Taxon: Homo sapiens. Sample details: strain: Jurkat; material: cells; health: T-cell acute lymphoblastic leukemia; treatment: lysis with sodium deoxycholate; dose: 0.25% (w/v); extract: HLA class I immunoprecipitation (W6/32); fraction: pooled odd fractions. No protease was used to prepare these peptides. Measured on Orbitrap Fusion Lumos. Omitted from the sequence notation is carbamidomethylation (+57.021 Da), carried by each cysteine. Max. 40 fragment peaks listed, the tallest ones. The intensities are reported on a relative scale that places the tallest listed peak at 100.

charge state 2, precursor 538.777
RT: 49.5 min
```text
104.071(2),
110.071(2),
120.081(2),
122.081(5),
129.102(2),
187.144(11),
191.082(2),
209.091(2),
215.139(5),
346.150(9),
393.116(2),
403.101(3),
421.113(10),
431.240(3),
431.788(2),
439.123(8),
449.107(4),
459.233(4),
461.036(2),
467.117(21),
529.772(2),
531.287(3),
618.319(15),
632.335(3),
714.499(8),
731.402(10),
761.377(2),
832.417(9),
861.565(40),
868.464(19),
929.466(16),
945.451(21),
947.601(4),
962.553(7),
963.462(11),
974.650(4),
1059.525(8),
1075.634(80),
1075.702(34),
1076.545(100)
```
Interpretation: (pyro)-QPHLSRQDL - confident
Molecular formula: C46H73N15O15
Intensity explained: 39%
Bond coverage: 5 of 8
Precursor neutral mass: 1075.539 Da
Fragment ions: 531.287 [y4], 618.319 [y5], 731.402 [y6], 868.464 [y7], 209.091 [b2], 346.150 [b3], 459.233 [b4], 945.451 [b8], 191.082 [b2-H2O], 431.240 [a4], 529.772 [precursor-H2O++], 1076.545 [precursor], 110.071 [imm(H)]